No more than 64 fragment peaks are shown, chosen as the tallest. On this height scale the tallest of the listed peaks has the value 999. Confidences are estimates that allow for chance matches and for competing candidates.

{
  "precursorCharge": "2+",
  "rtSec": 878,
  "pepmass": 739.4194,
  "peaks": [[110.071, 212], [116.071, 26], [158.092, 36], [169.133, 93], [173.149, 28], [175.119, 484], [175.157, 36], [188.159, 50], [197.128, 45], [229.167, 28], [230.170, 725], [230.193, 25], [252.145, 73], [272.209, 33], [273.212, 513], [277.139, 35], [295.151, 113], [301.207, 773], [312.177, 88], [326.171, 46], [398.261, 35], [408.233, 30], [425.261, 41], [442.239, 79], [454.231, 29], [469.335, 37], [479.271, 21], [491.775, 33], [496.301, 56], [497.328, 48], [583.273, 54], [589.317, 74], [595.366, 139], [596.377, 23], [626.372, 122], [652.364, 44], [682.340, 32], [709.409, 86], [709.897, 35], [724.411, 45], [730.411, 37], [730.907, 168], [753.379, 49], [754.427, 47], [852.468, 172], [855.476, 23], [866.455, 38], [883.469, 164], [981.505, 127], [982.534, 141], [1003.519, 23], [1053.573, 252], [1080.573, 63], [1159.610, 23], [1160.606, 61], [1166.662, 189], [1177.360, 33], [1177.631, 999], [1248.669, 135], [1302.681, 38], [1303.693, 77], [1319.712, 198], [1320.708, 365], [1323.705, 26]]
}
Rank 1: (tmt)-APVEQEVAIHR (confident, 99%)
PTMs: a TMT 6/10/11-plex tag on the N-terminus
Molecular formula: C62[13C]4H109N18[15N]O19
Monoisotopic mass: 1476.8252 Da
Error: -0.6 ppm
Intensity explained: 81%
Backbone bonds with an ion: 10 of 10
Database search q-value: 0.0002
Protein's organism: Gallus gallus
Order not fixed by the main ion series: none
Peak annotations: 110.07 immonium H | 158.09 y1-NH3+ | 169.13 internal PV-CO | 175.12 y1+ | 197.13 internal PV | 230.17 tag ion | 273.21 a1+ | 295.15 y2-NH3+ | 301.21 b1+ | 312.18 y2+ | 326.17 internal PVE | 398.26 b2+ | 408.23 y3-NH3+ | 425.26 y3+ | 454.23 internal PVEQ | 469.34 a3+ | 479.27 y4-NH3+ | 496.30 y4+ | 497.33 b3+ | 583.27 internal PVEQE | 589.32 y10++ | 595.37 y5+ | 626.37 b4+ | 652.36 b10++ | 682.34 internal PVEQEV | 724.41 y6+ | 730.41 precursor-H2O++ | 730.91 precursor-NH3++ | 754.43 b5+ | 852.47 y7+ | 855.48 a6+ | 866.46 b6-NH3+ | 883.47 b6+ | 981.51 y8+ | 982.53 b7+ | 1053.57 b8+ | 1080.57 y9+ | 1159.61 y10-H2O+ | 1160.61 y10-NH3+ | 1166.66 b9+ | 1177.63 y10+

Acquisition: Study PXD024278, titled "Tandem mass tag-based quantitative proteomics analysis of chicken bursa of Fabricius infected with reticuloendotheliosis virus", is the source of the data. Sample organism: Gallus gallus. Protein digestion was performed with trypsin. Instrument and fragmentation method: Q Exactive Plus, HCD.